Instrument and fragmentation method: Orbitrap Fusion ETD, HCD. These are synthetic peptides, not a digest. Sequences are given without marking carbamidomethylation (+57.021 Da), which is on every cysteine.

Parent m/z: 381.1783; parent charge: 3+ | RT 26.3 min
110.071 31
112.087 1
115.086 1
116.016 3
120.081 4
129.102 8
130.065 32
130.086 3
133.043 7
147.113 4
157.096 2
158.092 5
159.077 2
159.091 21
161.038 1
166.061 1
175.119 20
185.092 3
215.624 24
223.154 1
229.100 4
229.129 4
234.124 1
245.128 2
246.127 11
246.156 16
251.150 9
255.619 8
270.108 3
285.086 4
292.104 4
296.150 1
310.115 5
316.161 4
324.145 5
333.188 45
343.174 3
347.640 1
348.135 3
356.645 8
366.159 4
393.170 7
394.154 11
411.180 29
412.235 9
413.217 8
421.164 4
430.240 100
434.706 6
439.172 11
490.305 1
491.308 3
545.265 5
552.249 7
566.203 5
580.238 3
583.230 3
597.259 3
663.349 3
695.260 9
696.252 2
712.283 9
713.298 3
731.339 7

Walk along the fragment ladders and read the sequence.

Neutral precursor mass: 1140.513 Da, from m/z 381.1783 at charge 3+.

y series, reading in from the C-terminus, initial value water plus a proton (19.018):
y1 175.119: +156.101 = R
y2 246.156: +71.037 = A
y3 333.188: +87.032 = S
y4 430.240: +97.052 = P
y5 545.265: +115.025 = D
y6 731.339: +186.074 = W
Spacing between the final y ion and MH+: 410.18 = a gap of unknown composition

In the b series, reading runs from the N-terminus and begins at a proton (1.007):
b? 411.180: +410.173 = a gap of unknown composition
b? 597.259: +186.079 = W
b? 712.283: +115.024 = D

Reading, N- to C-terminus: <gap 410.173>WDPSAR (unresolved stretches are given as masses).

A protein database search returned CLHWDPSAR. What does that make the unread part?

410.173 Da is C[Carbamidomethyl]LH, whose residues add up to 410.174.
Calculated mass 1140.513 Da; observed 1140.513 Da.

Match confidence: secure
Fragment ions: [(110.071, "immonium H"), (112.087, "immonium R-NH3"), (133.043, "a1"), (157.096, "int PS-CO"), (158.092, "y1-NH3"), (159.077, "int SA"), (159.091, "immonium W"), (175.119, "y1"), (185.092, "int PS"), (215.624, "y4++"), (223.154, "int LH-CO"), (229.129, "y2-NH3"), (246.127, "a2"), (246.156, "y2"), (251.150, "int LH"), (296.150, "int HW-CO"), (316.161, "y3-NH3"), (324.145, "int HW"), (333.188, "y3"), (347.640, "b5-H2O++"), (356.645, "b5++"), (393.170, "b3-H2O"), (411.180, "b3"), (412.235, "y4-H2O"), (413.217, "y4-NH3"), (430.240, "y4"), (434.706, "y7++"), (439.172, "int HWD"), (545.265, "y5"), (552.249, "int LHWD"), (597.259, "b4"), (712.283, "b5"), (713.298, "b5 13C"), (731.339, "y6")]